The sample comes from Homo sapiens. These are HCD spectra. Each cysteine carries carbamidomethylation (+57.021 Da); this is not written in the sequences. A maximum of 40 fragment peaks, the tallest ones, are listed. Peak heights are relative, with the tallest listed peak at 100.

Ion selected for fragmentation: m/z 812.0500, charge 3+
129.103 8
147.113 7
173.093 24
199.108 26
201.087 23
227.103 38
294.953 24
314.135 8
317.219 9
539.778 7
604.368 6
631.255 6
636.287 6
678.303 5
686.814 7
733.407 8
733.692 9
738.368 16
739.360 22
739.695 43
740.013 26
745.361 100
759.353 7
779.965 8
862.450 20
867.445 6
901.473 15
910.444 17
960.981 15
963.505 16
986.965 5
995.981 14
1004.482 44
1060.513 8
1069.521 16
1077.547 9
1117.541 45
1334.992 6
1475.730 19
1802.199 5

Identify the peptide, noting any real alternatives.
AEPESTSEKPSDVNTEETSVAVK
Estimated probability: 90%
Other possibilities: none

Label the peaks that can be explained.
129.103 y1-H2O+; 147.113 y1+; 173.093 a2+; 199.108 internal EP-CO; 201.087 b2+; 227.103 internal EP; 314.135 internal PES; 317.219 y3+; 604.368 y6+; 631.255 internal PESTSE; 733.407 y7+; 738.368 y14++; 745.361 y21+++; 862.450 y8+; 910.444 y17++; 960.981 y18++; 963.505 y9+; 995.981 y19-NH3++; 1004.482 y19++; 1060.513 y10-NH3+; 1077.547 y10+; 1117.541 y21++; 1475.730 y14+